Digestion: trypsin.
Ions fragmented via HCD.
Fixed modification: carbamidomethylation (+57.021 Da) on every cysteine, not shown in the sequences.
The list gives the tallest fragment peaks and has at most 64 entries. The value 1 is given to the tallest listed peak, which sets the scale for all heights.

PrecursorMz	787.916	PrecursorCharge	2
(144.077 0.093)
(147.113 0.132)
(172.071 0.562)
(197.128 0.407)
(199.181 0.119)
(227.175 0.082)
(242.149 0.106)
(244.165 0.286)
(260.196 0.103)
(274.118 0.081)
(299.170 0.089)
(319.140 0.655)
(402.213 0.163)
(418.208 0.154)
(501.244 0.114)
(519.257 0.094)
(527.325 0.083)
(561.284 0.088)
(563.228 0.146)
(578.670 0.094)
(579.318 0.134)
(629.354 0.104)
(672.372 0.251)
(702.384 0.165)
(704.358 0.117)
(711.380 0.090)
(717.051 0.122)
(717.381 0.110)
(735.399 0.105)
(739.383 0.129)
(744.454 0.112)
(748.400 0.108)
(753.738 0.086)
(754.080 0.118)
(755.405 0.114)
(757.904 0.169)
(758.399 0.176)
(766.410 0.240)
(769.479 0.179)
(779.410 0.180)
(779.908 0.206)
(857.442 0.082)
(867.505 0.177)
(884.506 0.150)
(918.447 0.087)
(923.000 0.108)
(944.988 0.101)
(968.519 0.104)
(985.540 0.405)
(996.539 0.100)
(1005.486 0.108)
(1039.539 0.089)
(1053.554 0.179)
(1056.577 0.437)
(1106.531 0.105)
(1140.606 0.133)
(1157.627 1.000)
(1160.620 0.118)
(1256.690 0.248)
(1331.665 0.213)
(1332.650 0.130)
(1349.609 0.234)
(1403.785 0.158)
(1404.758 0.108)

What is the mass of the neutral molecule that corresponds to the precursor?
1573.817 Da, i.e. (m/z − 1.00728) × 2.

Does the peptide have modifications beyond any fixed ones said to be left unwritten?
Yes, the following: carbamylation on the N-terminus.

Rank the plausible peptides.
(+43.01)-QFVTATDVVRGNPK
Probability correct: 99%

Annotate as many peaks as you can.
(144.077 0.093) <a1>
(147.113 0.132) <y1>
(172.071 0.562) <b1>
(197.128 0.407) <unknown>
(199.181 0.119) <unknown>
(227.175 0.082) <unknown>
(242.149 0.106) <unknown>
(244.165 0.286) <y2>
(260.196 0.103) <unknown>
(274.118 0.081) <unknown>
(299.170 0.089) <unknown>
(319.140 0.655) <b2>
(402.213 0.163) <unknown>
(418.208 0.154) <b3>
(501.244 0.114) <b4-H2O>
(519.257 0.094) <b4>
(527.325 0.083) <unknown>
(561.284 0.088) <unknown>
(563.228 0.146) <unknown>
(578.670 0.094) <unknown>
(579.318 0.134) <y11++>
(629.354 0.104) <unknown>
(672.372 0.251) <unknown>
(702.384 0.165) <y13++>
(704.358 0.117) <unknown>
(711.380 0.090) <unknown>
(717.051 0.122) <unknown>
(717.381 0.110) <unknown>
(735.399 0.105) <unknown>
(739.383 0.129) <unknown>
(744.454 0.112) <unknown>
(748.400 0.108) <unknown>
(753.738 0.086) <unknown>
(754.080 0.118) <unknown>
(755.405 0.114) <unknown>
(757.904 0.169) <unknown>
(758.399 0.176) <unknown>
(766.410 0.240) <unknown>
(769.479 0.179) <y7>
(779.410 0.180) <parent-NH3++>
(779.908 0.206) <parent-NH3++ 13C>
(857.442 0.082) <unknown>
(867.505 0.177) <unknown>
(884.506 0.150) <y8>
(918.447 0.087) <unknown>
(923.000 0.108) <unknown>
(944.988 0.101) <unknown>
(968.519 0.104) <y9-NH3>
(985.540 0.405) <y9>
(996.539 0.100) <unknown>
(1005.486 0.108) <unknown>
(1039.539 0.089) <y10-NH3>
(1053.554 0.179) <unknown>
(1056.577 0.437) <y10>
(1106.531 0.105) <unknown>
(1140.606 0.133) <y11-NH3>
(1157.627 1.000) <y11>
(1160.620 0.118) <b10>
(1256.690 0.248) <y12>
(1331.665 0.213) <b12>
(1332.650 0.130) <unknown>
(1349.609 0.234) <unknown>
(1403.785 0.158) <unknown>
(1404.758 0.108) <unknown>

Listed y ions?
y1, y2, y7, y8, y9, y10, y11, y12 and y13.